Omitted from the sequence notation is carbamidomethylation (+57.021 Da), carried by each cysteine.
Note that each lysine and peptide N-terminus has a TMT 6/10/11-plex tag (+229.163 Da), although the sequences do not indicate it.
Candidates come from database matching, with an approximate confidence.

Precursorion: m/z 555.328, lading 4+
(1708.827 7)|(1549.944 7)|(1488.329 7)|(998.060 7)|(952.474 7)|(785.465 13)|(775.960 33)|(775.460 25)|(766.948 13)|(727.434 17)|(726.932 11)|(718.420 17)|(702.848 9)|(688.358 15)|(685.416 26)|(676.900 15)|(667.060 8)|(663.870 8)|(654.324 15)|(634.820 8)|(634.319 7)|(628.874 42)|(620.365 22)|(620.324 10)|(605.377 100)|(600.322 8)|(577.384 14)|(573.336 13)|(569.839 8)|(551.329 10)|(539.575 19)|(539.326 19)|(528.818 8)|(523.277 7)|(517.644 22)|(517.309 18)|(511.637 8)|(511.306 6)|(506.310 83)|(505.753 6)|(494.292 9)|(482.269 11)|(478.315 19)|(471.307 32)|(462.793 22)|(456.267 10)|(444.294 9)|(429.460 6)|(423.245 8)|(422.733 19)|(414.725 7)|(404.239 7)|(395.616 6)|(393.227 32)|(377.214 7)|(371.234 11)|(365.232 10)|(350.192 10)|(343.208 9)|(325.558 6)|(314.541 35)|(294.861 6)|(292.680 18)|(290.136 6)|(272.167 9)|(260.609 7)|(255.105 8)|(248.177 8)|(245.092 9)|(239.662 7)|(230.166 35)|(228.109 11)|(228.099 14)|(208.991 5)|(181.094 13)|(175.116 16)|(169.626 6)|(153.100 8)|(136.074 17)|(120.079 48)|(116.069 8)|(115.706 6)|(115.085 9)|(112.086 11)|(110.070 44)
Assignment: YIVPM[Oxidation]ITVDGKRVPR [secure, 99%]
Modifications: oxidation on M5 | Matched intensity: 47% | Backbone bonds with an ion: 10 of 14 | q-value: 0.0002 | From protein: Aldo-keto reductase family 1 member A1 (Akr1a1, Q9JII6) | Protein's organism: Mus musculus
Ions assigned:
  112.086 immonium R-NH3
  136.074 immonium Y
  175.116 y1
  230.166 cleaved tag
  272.167 y2
  314.541 y6^3+
  365.232 a1
  371.234 y3
  393.227 b1
  462.793 y6-NH3^2+
  471.307 y6^2+
  478.315 a2
  506.310 b2
  528.818 y7^2+
  539.326 prec-CH4SO^4+
  539.575 prec-CH4SO^4+ isotope
  569.839 y8-NH3^2+
  577.384 a3
  605.377 b3
  620.365 y9-NH3^2+
  628.874 y9^2+
  676.900 y10-NH3^2+
  685.416 y10^2+
  785.465 b5-CH4SO

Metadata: The sample under study is from Mus musculus. The proteins underwent trypsin digestion. Tandem mass spectra were obtained on Orbitrap Exploris 240 by means of HCD fragmentation.